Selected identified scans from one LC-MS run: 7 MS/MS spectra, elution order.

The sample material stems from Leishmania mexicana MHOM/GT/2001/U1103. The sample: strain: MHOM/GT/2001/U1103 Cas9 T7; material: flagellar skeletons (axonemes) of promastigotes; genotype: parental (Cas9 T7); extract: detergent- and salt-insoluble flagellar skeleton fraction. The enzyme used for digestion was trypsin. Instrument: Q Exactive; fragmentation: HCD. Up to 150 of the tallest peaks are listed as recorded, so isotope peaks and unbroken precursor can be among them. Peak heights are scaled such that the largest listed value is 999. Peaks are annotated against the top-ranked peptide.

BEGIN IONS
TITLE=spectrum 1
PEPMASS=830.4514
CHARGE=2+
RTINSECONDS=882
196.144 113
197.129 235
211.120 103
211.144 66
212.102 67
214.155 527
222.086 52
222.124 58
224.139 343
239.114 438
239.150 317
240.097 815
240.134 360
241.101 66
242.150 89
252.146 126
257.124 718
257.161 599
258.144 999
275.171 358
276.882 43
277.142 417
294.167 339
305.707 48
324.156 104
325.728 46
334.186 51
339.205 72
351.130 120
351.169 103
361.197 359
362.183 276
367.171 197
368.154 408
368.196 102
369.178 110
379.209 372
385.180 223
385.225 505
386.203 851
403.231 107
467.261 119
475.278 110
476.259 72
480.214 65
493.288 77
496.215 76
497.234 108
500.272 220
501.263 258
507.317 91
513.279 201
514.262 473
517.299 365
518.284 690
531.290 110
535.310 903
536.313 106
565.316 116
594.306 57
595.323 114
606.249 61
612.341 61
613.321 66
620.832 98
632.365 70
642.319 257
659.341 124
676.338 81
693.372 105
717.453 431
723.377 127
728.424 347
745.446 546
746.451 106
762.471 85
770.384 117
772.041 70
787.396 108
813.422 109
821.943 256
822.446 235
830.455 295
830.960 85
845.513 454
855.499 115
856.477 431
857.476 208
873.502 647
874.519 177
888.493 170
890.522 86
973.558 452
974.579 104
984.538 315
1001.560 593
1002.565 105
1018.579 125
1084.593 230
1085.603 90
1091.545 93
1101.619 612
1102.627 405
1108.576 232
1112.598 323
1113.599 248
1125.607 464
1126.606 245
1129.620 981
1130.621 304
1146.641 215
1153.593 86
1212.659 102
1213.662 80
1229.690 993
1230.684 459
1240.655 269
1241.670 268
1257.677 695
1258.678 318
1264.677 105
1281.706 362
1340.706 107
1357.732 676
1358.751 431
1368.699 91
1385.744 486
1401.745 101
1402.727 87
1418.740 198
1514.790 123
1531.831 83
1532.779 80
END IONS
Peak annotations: 275.171 is y2 +QK, 403.231 is y3 +Q, 531.290 is y4 +Q, 659.341 is y5 +Q, 787.396 is y6 +Q, 1125.607 is y9 +PLQ, 1281.706 is y10 +R, 1418.740 is y11 +H, 1531.831 is y12 +L, 242.150 is b2 +QL, 379.209 is b3 +H, 535.310 is b4 +R, 632.365 is b5 +P, 745.446 is b6 +L, 873.502 is b7 +Q, 1001.560 is b8 +Q, 1129.620 is b9 +Q, 565.316 is b9++, 1257.677 is b10 +Q, 1385.744 is b11 +Q, 693.372 is b11++, 257.161 is y2-H2O, 258.144 is y2-NH3, 386.203 is y3-NH3, 513.279 is y4-H2O, 514.262 is y4-NH3, 642.319 is y5-NH3, 770.384 is y6-NH3, 1108.576 is y9-NH3, 1264.677 is y10-NH3, 1401.745 is y11-NH3, 1514.790 is y12-NH3, 224.139 is b2-H2O, 361.197 is b3-H2O, 362.183 is b3-NH3, 517.299 is b4-H2O, 518.284 is b4-NH3, 728.424 is b6-NH3, 855.499 is b7-H2O, 856.477 is b7-NH3, 984.538 is b8-NH3, 1112.598 is b9-NH3, 1240.655 is b10-NH3, 620.832 is b10-NH3++, 1368.699 is b11-NH3, 214.155 is a2, 507.317 is a4, 717.453 is a6, 845.513 is a7, 1229.690 is a10, 821.943 is precursor-NH3++, 830.455 is precursor++, 211.144 is PL internal, 257.124 is QQ internal, 294.167 is HR internal, 339.205 is PLQ internal, 385.180 is QQQ internal, 467.261 is PLQQ internal, 595.323 is PLQQQ internal, 723.377 is PLQQQQ internal, 536.313 is b4 isotope, 746.451 is b6 isotope, 822.446 is precursor-NH3++ isotope, 830.960 is precursor++ isotope, 857.476 is b7-NH3 isotope, 1002.565 is b8 isotope, 1113.599 is b9-NH3 isotope, 1126.606 is y9 isotope, 1130.621 is b9 isotope, 1230.684 is a10 isotope, 1258.678 is b10 isotope
Best match: QLHRPLQQQQQQK - 0.90
Explained intensity: 67%
From protein: Uncharacterized protein (LMXM_22_1280, E9AVW0)
Measured neutral mass: 1658.888 Da

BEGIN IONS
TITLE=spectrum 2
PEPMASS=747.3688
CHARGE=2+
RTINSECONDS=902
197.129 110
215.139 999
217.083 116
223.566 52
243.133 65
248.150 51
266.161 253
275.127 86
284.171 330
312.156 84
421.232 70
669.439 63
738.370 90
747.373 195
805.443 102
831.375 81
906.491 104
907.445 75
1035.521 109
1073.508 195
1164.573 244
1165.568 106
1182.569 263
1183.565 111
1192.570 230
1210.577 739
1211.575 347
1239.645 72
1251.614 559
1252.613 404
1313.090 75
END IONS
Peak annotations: 284.171 is y2 +HK, 421.232 is y3 +H, 805.443 is y6 +VRE, 906.491 is y7 +T, 1035.521 is y8 +E, 1164.573 is y9 +E, 1251.614 is y10 +S, 243.133 is b2 +EI, 1073.508 is b9, 1210.577 is b10 +H, 266.161 is y2-H2O, 312.156 is b3-H2O, 1192.570 is b10-H2O, 215.139 is a2, 1182.569 is a10, 738.370 is precursor-H2O++, 747.373 is precursor++, 217.083 is SE internal, 275.127 is HH internal, 1165.568 is y9 isotope, 1183.565 is a10 isotope, 1211.575 is b10 isotope, 1252.613 is y10 isotope
Best match: EISEETVREHHK - 0.99
Explained intensity: 91%
From protein: DM10 domain-containing protein (LMXM_27_0870, E9AYY9)
Measured neutral mass: 1492.723 Da

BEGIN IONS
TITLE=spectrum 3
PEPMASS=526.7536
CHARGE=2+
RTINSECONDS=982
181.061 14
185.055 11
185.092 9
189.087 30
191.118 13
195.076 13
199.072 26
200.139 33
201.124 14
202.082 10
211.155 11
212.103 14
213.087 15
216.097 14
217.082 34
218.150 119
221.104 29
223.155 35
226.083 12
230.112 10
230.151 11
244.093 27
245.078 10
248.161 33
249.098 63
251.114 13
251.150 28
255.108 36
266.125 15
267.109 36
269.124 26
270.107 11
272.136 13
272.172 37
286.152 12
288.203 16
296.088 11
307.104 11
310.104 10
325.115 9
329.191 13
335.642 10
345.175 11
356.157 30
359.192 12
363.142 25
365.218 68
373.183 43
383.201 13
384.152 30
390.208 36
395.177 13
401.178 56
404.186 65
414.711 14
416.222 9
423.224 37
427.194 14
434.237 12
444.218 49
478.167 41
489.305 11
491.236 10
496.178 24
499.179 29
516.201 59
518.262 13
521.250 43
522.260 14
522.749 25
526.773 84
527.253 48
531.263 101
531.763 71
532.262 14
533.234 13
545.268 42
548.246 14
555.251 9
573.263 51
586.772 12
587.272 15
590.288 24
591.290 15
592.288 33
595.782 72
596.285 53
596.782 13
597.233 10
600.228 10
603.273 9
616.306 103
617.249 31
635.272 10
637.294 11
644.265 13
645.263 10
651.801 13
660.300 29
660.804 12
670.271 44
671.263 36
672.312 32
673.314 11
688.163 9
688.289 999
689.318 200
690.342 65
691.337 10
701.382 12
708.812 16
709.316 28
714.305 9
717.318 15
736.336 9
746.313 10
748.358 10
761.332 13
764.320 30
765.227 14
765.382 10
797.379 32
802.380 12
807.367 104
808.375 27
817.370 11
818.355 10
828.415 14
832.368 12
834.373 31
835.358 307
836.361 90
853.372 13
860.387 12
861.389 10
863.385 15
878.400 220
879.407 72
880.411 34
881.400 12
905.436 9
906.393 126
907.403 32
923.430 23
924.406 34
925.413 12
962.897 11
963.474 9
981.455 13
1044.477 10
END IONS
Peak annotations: 218.150 is y2 +AK, 365.218 is y3 +F, 765.382 is y6 +RED, 383.201 is y6++, 981.455 is y8 +TD, 491.236 is y8++, 444.218 is b4, 573.263 is b5 +E, 688.289 is b6 +D, 835.358 is b7 +F, 906.393 is b8 +A, 200.139 is y2-H2O, 201.124 is y2-NH3, 748.358 is y6-NH3, 863.385 is y7-NH3, 270.107 is b3-H2O, 427.194 is b4-NH3, 555.251 is b5-H2O, 670.271 is b6-H2O, 671.263 is b6-NH3, 335.642 is b6-H2O++, 416.222 is a4, 545.268 is a5, 807.367 is a7, 878.400 is a8, 189.087 is TD-CO internal, 199.072 is TD-H2O internal, 217.082 is TD internal, 245.078 is ED internal, 272.136 is DR internal, 286.152 is RE internal, 373.183 is TDR internal, 401.178 is DRE internal, 516.201 is DRED internal, 548.246 is REDF internal, 808.375 is a7 isotope, 836.361 is b7 isotope, 879.407 is a8 isotope, 880.411 is a8 2nd isotope, 907.403 is b8 isotope
Best match: ATDREDFAK - 0.99
Explained intensity: 52%
From protein: Enkurin domain-containing protein (LMXM_24_0100, E9AWK0)
Measured neutral mass: 1051.493 Da

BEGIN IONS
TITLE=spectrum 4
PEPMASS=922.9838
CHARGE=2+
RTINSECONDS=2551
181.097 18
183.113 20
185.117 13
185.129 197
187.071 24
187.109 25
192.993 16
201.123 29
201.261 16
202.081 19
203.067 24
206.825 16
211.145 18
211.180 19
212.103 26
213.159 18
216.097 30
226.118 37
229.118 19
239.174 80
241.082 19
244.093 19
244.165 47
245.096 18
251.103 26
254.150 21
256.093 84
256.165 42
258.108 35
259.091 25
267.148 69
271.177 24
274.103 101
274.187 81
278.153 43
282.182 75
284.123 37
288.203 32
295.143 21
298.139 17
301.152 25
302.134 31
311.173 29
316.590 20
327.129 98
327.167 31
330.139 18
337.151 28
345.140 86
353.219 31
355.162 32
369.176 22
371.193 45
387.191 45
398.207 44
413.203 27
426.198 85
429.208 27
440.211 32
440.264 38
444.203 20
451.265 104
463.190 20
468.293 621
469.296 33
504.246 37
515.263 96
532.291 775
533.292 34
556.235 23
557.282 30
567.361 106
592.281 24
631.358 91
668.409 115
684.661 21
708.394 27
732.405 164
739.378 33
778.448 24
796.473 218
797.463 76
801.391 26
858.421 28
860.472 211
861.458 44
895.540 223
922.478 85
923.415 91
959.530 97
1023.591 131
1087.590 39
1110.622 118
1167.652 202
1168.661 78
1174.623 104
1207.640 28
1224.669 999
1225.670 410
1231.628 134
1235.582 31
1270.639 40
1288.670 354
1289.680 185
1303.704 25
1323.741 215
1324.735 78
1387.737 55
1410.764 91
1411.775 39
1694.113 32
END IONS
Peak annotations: 288.203 is y2 +IR, 532.291 is y4 +PM(+15.99), 631.358 is y5 +V, 732.405 is y6 +T, 860.472 is y7 +Q, 959.530 is y8 +V, 1087.590 is y9 +Q, 1174.623 is y10 +S, 1231.628 is y11 +G, 1288.670 is y12 +G, 1387.737 is y13 +V, 185.129 is b2 +LA, 256.165 is b3 +A, 371.193 is b4 +D, 271.177 is y2-NH3, 468.293 is y4-CH4SO, 515.263 is y4-NH3, 567.361 is y5-CH4SO, 668.409 is y6-CH4SO, 895.540 is y8-CH4SO, 1023.591 is y9-CH4SO, 1110.622 is y10-CH4SO, 1167.652 is y11-CH4SO, 1224.669 is y12-CH4SO, 1270.639 is y12-H2O, 1323.741 is y13-CH4SO, 1410.764 is y14-CH4SO, 440.211 is b5-H2O, 202.081 is GGS internal, 256.093 is ADS-H2O internal, 258.108 is AAD internal, 274.103 is ADS internal, 284.123 is DSV-H2O internal, 301.152 is SVGG internal, 302.134 is DSV internal, 330.139 is GGSQ internal, 345.140 is AADS internal, 469.296 is y4-CH4SO isotope, 533.292 is y4 isotope, 1168.661 is y11-CH4SO isotope, 1225.670 is y12-CH4SO isotope, 1289.680 is y12 isotope, 1324.735 is y13-CH4SO isotope, 1411.775 is y14-CH4SO isotope
Best match: LAADSVGGSQVQTVPM(+15.99)IR - 0.99
Explained intensity: 72%
Measured neutral mass: 1843.953 Da

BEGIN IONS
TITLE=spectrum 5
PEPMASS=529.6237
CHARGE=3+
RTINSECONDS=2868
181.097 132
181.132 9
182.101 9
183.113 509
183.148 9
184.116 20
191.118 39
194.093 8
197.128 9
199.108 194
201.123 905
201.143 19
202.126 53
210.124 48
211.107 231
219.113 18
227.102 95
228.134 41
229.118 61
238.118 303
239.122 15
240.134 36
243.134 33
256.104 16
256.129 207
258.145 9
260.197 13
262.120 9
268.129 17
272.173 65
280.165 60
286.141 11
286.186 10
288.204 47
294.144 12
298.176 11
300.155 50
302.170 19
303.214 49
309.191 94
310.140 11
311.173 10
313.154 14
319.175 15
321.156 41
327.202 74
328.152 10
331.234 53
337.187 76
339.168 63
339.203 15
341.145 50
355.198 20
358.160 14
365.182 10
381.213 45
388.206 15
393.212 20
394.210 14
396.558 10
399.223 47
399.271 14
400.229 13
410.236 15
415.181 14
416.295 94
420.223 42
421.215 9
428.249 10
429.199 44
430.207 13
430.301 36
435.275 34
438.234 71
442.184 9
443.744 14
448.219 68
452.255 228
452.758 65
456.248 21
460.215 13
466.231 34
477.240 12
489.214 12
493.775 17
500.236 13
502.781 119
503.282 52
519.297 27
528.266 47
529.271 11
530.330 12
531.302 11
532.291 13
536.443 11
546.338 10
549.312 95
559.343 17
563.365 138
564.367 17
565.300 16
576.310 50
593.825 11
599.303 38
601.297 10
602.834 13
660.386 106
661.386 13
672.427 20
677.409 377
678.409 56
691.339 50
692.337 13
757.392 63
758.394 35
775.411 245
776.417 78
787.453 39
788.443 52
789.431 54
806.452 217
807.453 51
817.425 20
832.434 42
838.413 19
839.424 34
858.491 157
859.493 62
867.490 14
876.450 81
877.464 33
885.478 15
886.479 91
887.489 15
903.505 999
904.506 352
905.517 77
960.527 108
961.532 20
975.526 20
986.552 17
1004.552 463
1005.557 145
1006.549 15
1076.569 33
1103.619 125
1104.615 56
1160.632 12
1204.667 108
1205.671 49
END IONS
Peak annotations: 303.214 is y2 +RK, 416.295 is y3 +L, 563.365 is y4 +F, 677.409 is y5 +N, 806.452 is y6 +E, 903.505 is y7 +P, 452.255 is y7++, 1004.552 is y8 +T, 502.781 is y8++, 1103.619 is y9 +V, 1204.667 is y10 +T, 602.834 is y10++, 229.118 is b2 +EV, 286.141 is b3 +G, 286.186 is y2-NH3, 399.271 is y3-NH3, 546.338 is y4-NH3, 660.386 is y5-NH3, 788.443 is y6-H2O, 789.431 is y6-NH3, 886.479 is y7-NH3, 443.744 is y7-NH3++, 493.775 is y8-H2O++, 211.107 is b2-H2O, 268.129 is b3-H2O, 365.182 is b4-H2O, 466.231 is b5-H2O, 565.300 is b6-H2O, 201.123 is a2, 258.145 is a3, 181.097 is PT-H2O internal, 199.108 is PT internal, 227.102 is PE internal, 238.118 is GPT-H2O internal, 256.129 is GPT internal, 262.120 is NF internal, 280.165 is PTV-H2O internal, 298.176 is PTV internal, 302.170 is TVT internal, 310.140 is TPE-H2O internal, 328.152 is TPE internal, 341.145 is PEN internal, 355.198 is VGPT internal, 399.223 is PTVT internal, 531.302 is NFLR internal, 601.297 is PENFL internal, 182.101 is PT-H2O internal isotope, 202.126 is a2 isotope, 239.122 is GPT-H2O internal isotope, 400.229 is PTVT internal isotope, 452.758 is y7++ isotope, 503.282 is y8++ isotope, 564.367 is y4 isotope, 661.386 is y5-NH3 isotope, 678.409 is y5 isotope, 807.453 is y6 isotope, 887.489 is y7-NH3 isotope, 904.506 is y7 isotope, 905.517 is y7 2nd isotope, 1005.557 is y8 isotope, 1104.615 is y9 isotope, 1205.671 is y10 isotope
Best match: EVGPTVTPENFLRK - 0.99
Explained intensity: 66%
From protein: Enkurin domain-containing protein (LMXM_24_0100, E9AWK0)
Measured neutral mass: 1585.849 Da

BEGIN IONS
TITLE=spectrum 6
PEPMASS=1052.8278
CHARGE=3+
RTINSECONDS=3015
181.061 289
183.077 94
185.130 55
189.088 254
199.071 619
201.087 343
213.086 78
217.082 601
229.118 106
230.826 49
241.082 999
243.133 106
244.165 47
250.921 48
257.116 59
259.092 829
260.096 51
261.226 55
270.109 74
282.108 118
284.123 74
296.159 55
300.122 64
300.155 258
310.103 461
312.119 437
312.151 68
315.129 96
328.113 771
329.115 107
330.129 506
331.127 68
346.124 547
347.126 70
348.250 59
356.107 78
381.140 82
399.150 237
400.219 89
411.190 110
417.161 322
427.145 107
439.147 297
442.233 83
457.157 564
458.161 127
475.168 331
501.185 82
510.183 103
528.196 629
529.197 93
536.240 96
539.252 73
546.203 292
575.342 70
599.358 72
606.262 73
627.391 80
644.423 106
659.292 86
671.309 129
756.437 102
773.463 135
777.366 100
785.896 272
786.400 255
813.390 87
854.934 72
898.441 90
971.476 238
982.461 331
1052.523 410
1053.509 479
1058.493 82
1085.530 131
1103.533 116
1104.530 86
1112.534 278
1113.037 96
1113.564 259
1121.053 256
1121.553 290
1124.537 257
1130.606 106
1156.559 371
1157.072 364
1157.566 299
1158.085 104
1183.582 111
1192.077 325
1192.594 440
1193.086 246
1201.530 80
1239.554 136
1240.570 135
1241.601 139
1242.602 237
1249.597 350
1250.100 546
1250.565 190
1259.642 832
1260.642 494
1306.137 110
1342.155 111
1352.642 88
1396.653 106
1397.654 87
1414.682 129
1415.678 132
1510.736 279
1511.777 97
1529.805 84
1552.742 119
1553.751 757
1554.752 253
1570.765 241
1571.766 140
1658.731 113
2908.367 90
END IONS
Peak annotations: 644.423 is y5, 773.463 is y6 +E, 1130.606 is y9 +NNE, 1259.642 is y10 +E, 1570.765 is y13 +PVD, 785.896 is y13++, 971.476 is y16++ +FSH, 1121.053 is y19++ +GIE, 1156.559 is y20++ +A, 1192.077 is y21++ +A, 1249.597 is y22++ +D, 1306.137 is y23++ +L, 217.082 is b2 +ES, 346.124 is b3 +E, 475.168 is b4 +E, 546.203 is b5 +A, 659.292 is b6 +L, 627.391 is y5-NH3, 756.437 is y6-NH3, 1113.564 is y9-NH3, 1241.601 is y10-H2O, 1242.602 is y10-NH3, 1552.742 is y13-H2O, 1553.751 is y13-NH3, 777.366 is y13-NH3++, 1112.534 is y19-NH3++, 1183.582 is y21-NH3++, 199.071 is b2-H2O, 328.113 is b3-H2O, 457.157 is b4-H2O, 528.196 is b5-H2O, 189.088 is a2, 183.077 is EA-H2O internal, 185.130 is AL internal, 201.087 is EA internal, 229.118 is LD internal, 241.082 is EE-H2O internal, 243.133 is IE internal, 259.092 is EE internal, 300.155 is ALD internal, 312.119 is EEA-H2O internal, 315.129 is DAAG internal, 330.129 is EEA internal, 417.161 is SEEA internal, 260.096 is EE internal isotope, 329.115 is b3-H2O isotope, 347.126 is b3 isotope, 458.161 is b4-H2O isotope, 529.197 is b5-H2O isotope, 786.400 is y13++ isotope, 1113.037 is y19-NH3++ isotope, 1121.553 is y19++ isotope, 1250.100 is y22++ isotope, 1260.642 is y10 isotope, 1554.752 is y13-NH3 isotope, 1571.766 is y13 isotope
Best match: ESEEALDAAGIEFSHPVDENNEEVLTRR - 0.99
Explained intensity: 65%
Measured neutral mass: 3155.462 Da

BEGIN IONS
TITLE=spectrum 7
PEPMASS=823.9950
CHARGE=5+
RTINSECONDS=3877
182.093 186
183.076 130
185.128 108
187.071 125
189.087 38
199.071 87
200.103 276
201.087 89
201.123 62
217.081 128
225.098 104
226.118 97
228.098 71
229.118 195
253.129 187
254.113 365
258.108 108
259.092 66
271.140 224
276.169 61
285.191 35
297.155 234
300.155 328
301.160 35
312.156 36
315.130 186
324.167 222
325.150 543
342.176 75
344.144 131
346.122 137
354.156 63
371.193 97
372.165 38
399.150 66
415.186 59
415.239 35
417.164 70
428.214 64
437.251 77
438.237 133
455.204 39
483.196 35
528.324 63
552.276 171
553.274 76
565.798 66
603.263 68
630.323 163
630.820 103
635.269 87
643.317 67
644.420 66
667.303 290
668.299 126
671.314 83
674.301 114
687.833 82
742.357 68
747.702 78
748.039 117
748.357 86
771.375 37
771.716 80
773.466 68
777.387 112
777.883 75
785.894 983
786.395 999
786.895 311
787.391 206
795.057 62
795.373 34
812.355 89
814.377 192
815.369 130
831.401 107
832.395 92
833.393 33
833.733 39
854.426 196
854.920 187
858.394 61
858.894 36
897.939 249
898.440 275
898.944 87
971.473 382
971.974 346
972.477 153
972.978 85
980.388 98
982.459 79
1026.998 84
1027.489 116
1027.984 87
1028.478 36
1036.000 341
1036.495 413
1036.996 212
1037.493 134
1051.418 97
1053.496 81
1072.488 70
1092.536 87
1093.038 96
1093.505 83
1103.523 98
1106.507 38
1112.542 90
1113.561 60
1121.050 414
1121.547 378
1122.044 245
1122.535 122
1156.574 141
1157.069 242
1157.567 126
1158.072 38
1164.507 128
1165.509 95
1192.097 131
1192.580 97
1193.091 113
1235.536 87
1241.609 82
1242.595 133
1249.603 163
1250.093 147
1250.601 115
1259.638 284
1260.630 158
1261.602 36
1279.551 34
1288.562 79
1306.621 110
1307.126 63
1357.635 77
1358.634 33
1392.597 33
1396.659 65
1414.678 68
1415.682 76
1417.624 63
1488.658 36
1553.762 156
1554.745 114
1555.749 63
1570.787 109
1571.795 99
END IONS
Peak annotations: 644.420 is y5, 773.466 is y6 +E, 565.798 is y9++ +NNE, 1259.638 is y10 +E, 630.323 is y10++, 687.833 is y11++ +D, 1570.787 is y13 +PV, 785.894 is y13++, 854.426 is y14++ +H, 897.939 is y15++ +S, 971.473 is y16++ +F, 1036.000 is y17++ +E, 1092.536 is y18++ +I, 1121.050 is y19++ +G, 747.702 is y19+++, 1156.574 is y20++ +A, 771.375 is y20+++, 1192.097 is y21++ +A, 795.057 is y21+++, 1249.603 is y22++ +D, 200.103 is b2 +QA, 271.140 is b3 +A, 342.176 is b4 +A, 415.239 is y3-NH3, 528.324 is y4-NH3, 1113.561 is y9-NH3, 1241.609 is y10-H2O, 1242.595 is y10-NH3, 1357.635 is y11-NH3, 1553.762 is y13-NH3, 777.387 is y13-NH3++, 1026.998 is y17-H2O++, 1027.489 is y17-NH3++, 1112.542 is y19-NH3++, 182.093 is b2-H2O, 183.076 is b2-NH3, 253.129 is b3-H2O, 254.113 is b3-NH3, 324.167 is b4-H2O, 325.150 is b4-NH3, 437.251 is b5-H2O, 438.237 is b5-NH3, 552.276 is b6-H2O, 667.303 is b7-H2O, 814.377 is b8-H2O, 815.369 is b8-NH3, 1072.488 is b10-NH3, 1288.562 is b12-NH3, 1417.624 is b13-NH3, 1488.658 is b14-NH3, 858.394 is b16-H2O++, 185.128 is AL internal, 187.071 is DA internal, 189.087 is ES-CO internal, 199.071 is ES-H2O internal, 201.087 is EA internal, 201.123 is LD-CO internal, 217.081 is ES internal, 225.098 is SH internal, 229.118 is LD internal, 258.108 is DAA internal, 259.092 is EE internal, 276.169 is FK internal, 300.155 is ALD internal, 312.156 is PVD internal, 315.130 is DAAG internal, 344.144 is LDD internal, 346.122 is ESE internal, 354.156 is FSH-H2O internal, 371.193 is AALD internal, 372.165 is FSH internal, 417.164 is SEEA internal, 301.160 is ALD internal isotope, 630.820 is y10++ isotope, 748.039 is y19+++ isotope, 771.716 is y20+++ isotope, 777.883 is y13-NH3++ isotope, 786.395 is y13++ isotope, 786.895 is y13++ 2nd isotope, 787.391 is y13++ 3rd isotope, 854.920 is y14++ isotope, 858.894 is b16-H2O++ isotope, 898.440 is y15++ isotope, 898.944 is y15++ 2nd isotope, 971.974 is y16++ isotope, 972.477 is y16++ 2nd isotope, 972.978 is y16++ 3rd isotope, 1027.984 is y17-NH3++ isotope, 1028.478 is y17-NH3++ 2nd isotope, 1036.495 is y17++ isotope, 1036.996 is y17++ 2nd isotope, 1037.493 is y17++ 3rd isotope, 1093.038 is y18++ isotope, 1121.547 is y19++ isotope, 1122.044 is y19++ 2nd isotope, 1157.069 is y20++ isotope, 1157.567 is y20++ 2nd isotope, 1158.072 is y20++ 3rd isotope, 1358.634 is y11-NH3 isotope, 1571.795 is y13 isotope
Best match: QAAALDDFKESEEALDAAGIEFSHPVDENNEEVLTRR - 0.99
Explained intensity: 79%
Measured neutral mass: 4114.939 Da